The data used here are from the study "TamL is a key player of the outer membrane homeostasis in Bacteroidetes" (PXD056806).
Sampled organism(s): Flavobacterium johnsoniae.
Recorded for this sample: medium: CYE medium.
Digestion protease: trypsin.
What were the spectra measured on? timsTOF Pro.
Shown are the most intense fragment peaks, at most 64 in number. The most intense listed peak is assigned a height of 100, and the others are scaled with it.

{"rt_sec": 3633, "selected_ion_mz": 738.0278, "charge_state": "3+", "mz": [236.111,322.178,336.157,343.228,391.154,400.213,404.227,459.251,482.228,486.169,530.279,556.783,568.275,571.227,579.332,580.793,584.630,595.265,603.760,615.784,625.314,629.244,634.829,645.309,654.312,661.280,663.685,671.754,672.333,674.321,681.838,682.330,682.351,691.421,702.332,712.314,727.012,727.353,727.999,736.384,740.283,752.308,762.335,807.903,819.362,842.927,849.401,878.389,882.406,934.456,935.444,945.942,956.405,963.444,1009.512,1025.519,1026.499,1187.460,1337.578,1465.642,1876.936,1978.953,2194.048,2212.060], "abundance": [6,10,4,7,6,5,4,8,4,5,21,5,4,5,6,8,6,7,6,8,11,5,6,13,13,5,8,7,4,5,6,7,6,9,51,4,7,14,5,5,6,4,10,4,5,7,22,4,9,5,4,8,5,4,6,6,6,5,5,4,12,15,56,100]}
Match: YATIKIGQMENNFGDAHFR
Estimated confidence: 99%
Mass error: +3.8 ppm
Share of listed intensity explained: 46%
Backbone bonds with an ion: 12 of 18
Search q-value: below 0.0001
Neutral mass: 2211.062 Da
Stretches of unproven order: Y1-T3, K5-G7, E10-N11, F18-R19
Ion assignments: b3 336.157; y3 459.251; y8++ 482.228; y4 530.279; y10-NH3++ 595.265; y10++ 603.760; b11++ 625.314; y5 645.309; b12++ 682.330; y6 702.332; y7 849.401; y15++ 882.406; b17++ 945.942; y8 963.444; y11 1337.578; y12 1465.642; y16 1876.936; prec 2212.060